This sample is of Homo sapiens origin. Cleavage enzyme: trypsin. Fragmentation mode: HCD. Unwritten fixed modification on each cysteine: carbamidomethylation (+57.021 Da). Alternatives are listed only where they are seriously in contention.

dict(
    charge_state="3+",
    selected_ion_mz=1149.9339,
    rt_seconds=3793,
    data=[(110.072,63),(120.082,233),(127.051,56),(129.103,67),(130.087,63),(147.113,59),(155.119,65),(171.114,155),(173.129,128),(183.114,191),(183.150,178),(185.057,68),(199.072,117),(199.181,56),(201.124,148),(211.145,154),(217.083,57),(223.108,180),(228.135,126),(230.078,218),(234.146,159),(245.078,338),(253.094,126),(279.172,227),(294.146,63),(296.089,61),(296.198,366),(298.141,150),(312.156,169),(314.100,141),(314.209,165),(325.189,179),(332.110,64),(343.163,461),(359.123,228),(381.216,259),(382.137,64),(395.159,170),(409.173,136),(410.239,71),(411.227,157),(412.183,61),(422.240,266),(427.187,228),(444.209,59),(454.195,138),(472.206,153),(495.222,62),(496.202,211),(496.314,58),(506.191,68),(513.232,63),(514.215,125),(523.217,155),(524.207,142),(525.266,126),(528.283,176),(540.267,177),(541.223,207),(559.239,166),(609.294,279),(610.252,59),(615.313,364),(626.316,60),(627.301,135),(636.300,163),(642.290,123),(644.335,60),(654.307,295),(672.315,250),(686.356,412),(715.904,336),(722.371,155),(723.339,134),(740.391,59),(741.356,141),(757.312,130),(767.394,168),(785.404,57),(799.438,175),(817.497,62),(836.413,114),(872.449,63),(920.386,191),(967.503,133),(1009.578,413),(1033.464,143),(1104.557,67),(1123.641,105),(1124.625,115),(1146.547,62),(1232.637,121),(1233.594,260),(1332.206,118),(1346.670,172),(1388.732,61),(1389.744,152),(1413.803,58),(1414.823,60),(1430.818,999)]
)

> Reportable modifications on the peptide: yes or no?
Negative.

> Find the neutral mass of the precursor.
3446.780 Da. Working: subtract the proton mass 1.00728 from the m/z, then multiply by 3.

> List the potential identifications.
{"LGGDESLLSLLYDFLDHEPPLNPLLASFFSK": "99%"}

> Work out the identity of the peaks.
110.072  immonium H
120.082  immonium F
129.103  y1-H2O
130.087  y1-NH3
147.113  y1
171.114  b2
228.135  b3
230.078  internal GGD
234.146  y2
296.198  internal SLL-H2O
314.100  internal DES-H2O
314.209  internal SLL
325.189  internal PLN
332.110  internal DES
343.163  b4
359.123  internal GGDE
381.216  y3
382.137  internal DHE
422.240  internal PPLN
444.209  a5
454.195  b5-H2O
472.206  b5
495.222  internal LDHE
528.283  y4
541.223  b6-H2O
559.239  b6
615.313  y5
654.307  b7-H2O
672.315  b7
686.356  y6
715.904  y13++
767.394  b8-H2O
785.404  b8
799.438  y7
872.449  b9
967.503  b10-H2O
1009.578  y9
1332.206  y23++
1388.732  y24++
1413.803  y13-NH3
1430.818  y13

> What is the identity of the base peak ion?
mz=1430.818; ion=y13; description=the last 13 residues (PPLNPLLASFFSK), charge 1+

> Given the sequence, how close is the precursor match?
+4.3 ppm, based on a calculated m/z of 1149.9289.

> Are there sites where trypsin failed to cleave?
Zero.

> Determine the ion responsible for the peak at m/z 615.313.
That's y5 at m/z 615.313, in other words the last 5 residues (SFFSK), charge 1+.